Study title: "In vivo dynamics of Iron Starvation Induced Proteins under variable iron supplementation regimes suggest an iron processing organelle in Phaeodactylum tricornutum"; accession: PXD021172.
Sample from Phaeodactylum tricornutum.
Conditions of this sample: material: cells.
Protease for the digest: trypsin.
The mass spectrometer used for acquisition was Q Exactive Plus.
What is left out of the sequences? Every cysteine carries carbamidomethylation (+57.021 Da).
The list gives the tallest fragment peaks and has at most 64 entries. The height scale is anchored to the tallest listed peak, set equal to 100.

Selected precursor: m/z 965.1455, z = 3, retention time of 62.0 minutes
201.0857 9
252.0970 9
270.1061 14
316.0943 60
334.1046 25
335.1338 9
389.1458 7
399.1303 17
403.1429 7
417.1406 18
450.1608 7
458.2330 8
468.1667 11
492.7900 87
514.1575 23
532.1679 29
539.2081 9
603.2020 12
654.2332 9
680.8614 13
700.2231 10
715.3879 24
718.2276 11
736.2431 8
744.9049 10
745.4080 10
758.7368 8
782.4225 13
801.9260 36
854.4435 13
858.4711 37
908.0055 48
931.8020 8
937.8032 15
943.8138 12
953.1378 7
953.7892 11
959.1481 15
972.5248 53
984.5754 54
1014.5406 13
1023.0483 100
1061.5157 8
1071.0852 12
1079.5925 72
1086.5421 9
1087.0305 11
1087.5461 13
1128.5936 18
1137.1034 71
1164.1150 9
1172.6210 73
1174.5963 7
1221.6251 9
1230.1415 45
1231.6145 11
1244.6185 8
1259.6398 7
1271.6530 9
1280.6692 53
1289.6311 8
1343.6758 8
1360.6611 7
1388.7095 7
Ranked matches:
1. EGM(+15.99)TDADLTEVINKNFDLRPGCIIR, probability 99%
Modifications: oxidation on M3
Formula: C122H201N35O42S2
Matched intensity: 78%
Species: Phaeodactylum tricornutum
Measured neutral mass: 2892.415 Da
Order not shown by the fragments: E1-M3, N15-D17, L18-R19, P20-R25
Assigned peaks:
| m/z | ion |
|---|---|
| 270.1061 | b3-CH4SO |
| 316.0943 | b3-H2O |
| 334.1046 | b3 |
| 403.1429 | int TDAD |
| 417.1406 | b4-H2O |
| 492.7900 | y8²⁺ |
| 532.1679 | b5-H2O |
| 603.2020 | b6-H2O |
| 680.8614 | y11²⁺ |
| 715.3879 | y6 |
| 718.2276 | b7-H2O |
| 736.2431 | b7 |
| 744.9049 | y12²⁺ |
| 745.4080 | y12²⁺ iso1 |
| 801.9260 | y13²⁺ |
| 858.4711 | y14²⁺ |
| 908.0055 | y15²⁺ |
| 943.8138 | precursor-CH4SO³⁺ |
| 959.1481 | precursor-H2O³⁺ |
| 972.5248 | y16²⁺ |
| 984.5754 | y8 |
| 1014.5406 | y17-NH3²⁺ |
| 1023.0483 | y17²⁺ |
| 1071.0852 | y18-NH3²⁺ |
| 1079.5925 | y18²⁺ |
| 1128.5936 | y19-NH3²⁺ |
| 1137.1034 | y19²⁺ |
| 1164.1150 | y20-NH3²⁺ |
| 1172.6210 | y20²⁺ |
| 1221.6251 | y21-NH3²⁺ |
| 1230.1415 | y21²⁺ |
| 1271.6530 | y22-H2O²⁺ |
| 1280.6692 | y22²⁺ |
| 1343.6758 | y11-NH3 |